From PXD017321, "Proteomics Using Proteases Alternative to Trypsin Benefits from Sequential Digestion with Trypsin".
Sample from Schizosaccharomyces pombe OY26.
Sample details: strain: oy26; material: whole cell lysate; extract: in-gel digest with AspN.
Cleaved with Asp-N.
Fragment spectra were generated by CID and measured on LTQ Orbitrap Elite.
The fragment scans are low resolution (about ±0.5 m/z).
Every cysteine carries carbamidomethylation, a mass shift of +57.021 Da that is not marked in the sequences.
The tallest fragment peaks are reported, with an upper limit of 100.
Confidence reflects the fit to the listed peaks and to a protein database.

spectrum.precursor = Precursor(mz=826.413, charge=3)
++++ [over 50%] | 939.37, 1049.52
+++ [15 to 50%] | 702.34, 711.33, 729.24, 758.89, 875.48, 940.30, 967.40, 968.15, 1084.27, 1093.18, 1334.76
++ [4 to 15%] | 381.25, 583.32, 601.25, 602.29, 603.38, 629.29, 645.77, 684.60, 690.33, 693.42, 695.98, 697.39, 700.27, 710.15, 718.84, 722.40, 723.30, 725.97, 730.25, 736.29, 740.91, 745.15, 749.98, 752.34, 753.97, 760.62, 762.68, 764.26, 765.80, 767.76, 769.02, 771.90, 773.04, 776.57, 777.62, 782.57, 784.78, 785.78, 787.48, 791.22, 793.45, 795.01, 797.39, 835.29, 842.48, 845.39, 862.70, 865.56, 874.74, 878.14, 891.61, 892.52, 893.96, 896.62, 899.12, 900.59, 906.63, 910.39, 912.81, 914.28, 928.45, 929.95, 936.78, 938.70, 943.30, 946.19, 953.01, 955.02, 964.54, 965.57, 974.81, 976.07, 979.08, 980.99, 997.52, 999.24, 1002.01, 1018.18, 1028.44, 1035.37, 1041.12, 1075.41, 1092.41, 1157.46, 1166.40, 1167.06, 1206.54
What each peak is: 381.25: y4+, 601.25: y6+, 729.24: y7+, 842.48: y8+, 1028.44: y10+, 722.40: b6+, 835.29: b7+, 964.54: b8+, 1206.54: b10+, 769.02: b13++, 939.37: b16++, 967.40: b17++, 1049.52: b18++, 711.33: y7-H2O+, 602.29: y6+ isotope, 730.25: y7+ isotope
Possible sequences:
  DYKLMALELEDKSVLQGYSFGA 0.99
Formula: C112H173N25O36S; Calculated monoisotopic mass: 2476.2196 Da; Share of listed intensity explained: 29%; Backbone bonds with an ion: 11 of 21; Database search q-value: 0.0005; Source protein: Multifunctional protein ura1 (ura1, Q09794); Location: 55-76; Organism: Schizosaccharomyces pombe; Observed mass: 2476.217 Da; Stretches of unproven order: D1-A6, L9-E10, D11-K12, S19-A22